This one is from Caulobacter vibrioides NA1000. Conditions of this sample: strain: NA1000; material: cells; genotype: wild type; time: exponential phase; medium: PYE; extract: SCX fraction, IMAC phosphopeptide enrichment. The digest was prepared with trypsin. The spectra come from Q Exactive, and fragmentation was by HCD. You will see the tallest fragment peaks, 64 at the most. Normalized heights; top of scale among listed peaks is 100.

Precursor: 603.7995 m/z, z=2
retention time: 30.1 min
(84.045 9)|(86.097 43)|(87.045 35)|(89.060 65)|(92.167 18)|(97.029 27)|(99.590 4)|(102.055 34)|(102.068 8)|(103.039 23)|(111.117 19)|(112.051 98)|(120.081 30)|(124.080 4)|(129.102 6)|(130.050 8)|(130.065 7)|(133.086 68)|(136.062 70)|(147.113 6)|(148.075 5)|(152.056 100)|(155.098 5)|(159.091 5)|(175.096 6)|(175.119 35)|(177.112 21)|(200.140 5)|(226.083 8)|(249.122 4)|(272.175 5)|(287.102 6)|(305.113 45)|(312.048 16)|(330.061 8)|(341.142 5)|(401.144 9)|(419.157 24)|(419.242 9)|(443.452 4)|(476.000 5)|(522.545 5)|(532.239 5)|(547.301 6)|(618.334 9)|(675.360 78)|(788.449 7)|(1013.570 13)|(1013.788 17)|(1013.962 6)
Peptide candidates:
1. [Formyl]-FENLGAQMIR, probability 75%
Interpreted peaks:
E-H2O immonium: 84.045
L/I immonium: 86.097
E immonium: 102.055
F immonium: 120.081
a1: 148.075
y1: 175.119
b2-H2O: 287.102
b2: 305.113
b3-H2O: 401.144
b3: 419.157
y3: 419.242
b4: 532.239
y4: 547.301
y5: 618.334
y6: 675.360
y7: 788.449